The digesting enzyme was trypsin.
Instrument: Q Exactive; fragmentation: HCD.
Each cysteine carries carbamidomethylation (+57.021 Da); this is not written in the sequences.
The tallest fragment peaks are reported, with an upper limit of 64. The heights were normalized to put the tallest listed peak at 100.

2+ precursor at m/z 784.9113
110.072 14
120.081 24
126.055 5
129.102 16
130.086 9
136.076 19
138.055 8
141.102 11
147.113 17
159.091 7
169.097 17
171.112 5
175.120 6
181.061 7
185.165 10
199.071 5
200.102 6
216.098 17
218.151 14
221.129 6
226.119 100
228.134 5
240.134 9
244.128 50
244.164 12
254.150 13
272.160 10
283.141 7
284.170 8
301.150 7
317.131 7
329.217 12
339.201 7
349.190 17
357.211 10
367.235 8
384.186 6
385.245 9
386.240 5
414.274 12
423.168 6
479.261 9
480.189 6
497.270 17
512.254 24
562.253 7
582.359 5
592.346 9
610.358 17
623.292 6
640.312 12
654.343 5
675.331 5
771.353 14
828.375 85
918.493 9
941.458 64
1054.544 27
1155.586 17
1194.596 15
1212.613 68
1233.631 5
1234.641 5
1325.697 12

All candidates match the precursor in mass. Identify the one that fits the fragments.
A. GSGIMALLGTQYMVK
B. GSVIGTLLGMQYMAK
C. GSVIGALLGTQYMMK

Choose B, GSVIGTLLGMQYMAK.

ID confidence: 0.99
Assignments:
147.11: y1
218.15: y2
349.19: y3
512.25: y4
640.31: y5
771.35: y6
828.38: y7
941.46: y8
1054.54: y9
1155.59: y10
1212.61: y11
1325.70: y12
244.13: b3
357.21: b4
129.10: y1-H2O
130.09: y1-NH3
623.29: y5-NH3
1194.60: y11-H2O
654.34: y12-H2O++
226.12: b3-H2O
339.20: b4-H2O
497.27: b6-H2O
610.36: b7-H2O
329.22: a4
171.11: internal-IG
254.15: internal-IGT-H2O
272.16: internal-IGT
385.25: internal-IGTL
423.17: internal-MQY
480.19: internal-GMQY
136.08: immonium Y